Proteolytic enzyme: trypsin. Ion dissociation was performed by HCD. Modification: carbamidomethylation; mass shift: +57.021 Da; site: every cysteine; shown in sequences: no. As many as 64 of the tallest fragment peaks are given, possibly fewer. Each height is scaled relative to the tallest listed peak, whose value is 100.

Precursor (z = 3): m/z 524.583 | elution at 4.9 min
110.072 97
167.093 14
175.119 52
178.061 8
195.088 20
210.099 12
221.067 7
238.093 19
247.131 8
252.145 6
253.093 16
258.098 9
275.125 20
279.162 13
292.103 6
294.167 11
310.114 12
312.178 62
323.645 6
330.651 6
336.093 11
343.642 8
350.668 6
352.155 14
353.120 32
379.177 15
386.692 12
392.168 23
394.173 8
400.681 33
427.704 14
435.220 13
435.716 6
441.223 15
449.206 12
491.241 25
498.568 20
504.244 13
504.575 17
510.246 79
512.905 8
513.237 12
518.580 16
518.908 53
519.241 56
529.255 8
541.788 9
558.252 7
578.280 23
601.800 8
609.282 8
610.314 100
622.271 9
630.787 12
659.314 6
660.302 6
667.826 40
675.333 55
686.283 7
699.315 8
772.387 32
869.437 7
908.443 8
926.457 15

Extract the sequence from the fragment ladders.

Neutral mass 1570.727 Da (precursor m/z 524.583, 3+).

y series from the C-terminal end, starting value H2O + H+ (19.018):
y1 175.119: +156.101 = R
y2 312.178: +137.059 = H
y3 441.223: +129.045 = E
y4 578.280: +137.057 = H
y5 675.333: +97.053 = P
y6 772.387: +97.054 = P
y7 869.437: +97.050 = P
y8 926.457: +57.020 = G
The whole peptide (MH+) lies 645.28 above the last y ion, matching a stretch that the mass alone does not identify

The b ions, taken from the N-terminus, build up from a proton (1.007):
b(n) 238.093: +237.086 = a stretch that the mass alone does not identify
b(n) 353.120: +115.027 = D

Given the precursor mass, the b ion at 353.120 and the y ion at 926.457 break bonds that are 293.16 apart: possibly H + R

From these steps alone: [237.086 Da]D[293.16 Da]GPPPHEHR.

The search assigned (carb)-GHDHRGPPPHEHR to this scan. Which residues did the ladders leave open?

The gap of 237.086 is (carb)-GH, calculated 237.086.
The gap of 293.16 is HR, calculated 293.160.
Peptide mass: 1570.725 Da (calculated).

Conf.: firm, 99%
Annotation:
610.314,y10 2+
110.072,Imm-H
312.178,y2
519.241,p-NH3 3+ M+1
675.333,y5
518.908,p-NH3 3+
175.119,y1
667.826,y11 2+
400.681,b7 2+
353.120,b3
772.387,y6
491.241,y12 3+
392.168,b7-NH3 2+
578.280,y4
238.093,b2
253.093,int. HD
518.580,p-H2O 3+
926.457,y8
441.223,y3
352.155,b6 2+
435.220,y7 2+
210.099,a2
449.206,b8 2+
630.787,b11 2+
386.692,y6 2+
294.167,y2-H2O
541.788,y9 2+
622.271,b11-NH3 2+
908.443,y8-H2O
601.800,y10-NH3 2+
699.315,b12 2+
343.642,b6-NH3 2+
869.437,y7
686.283,b6-NH3
323.645,b5 2+
659.314,y11-NH3 2+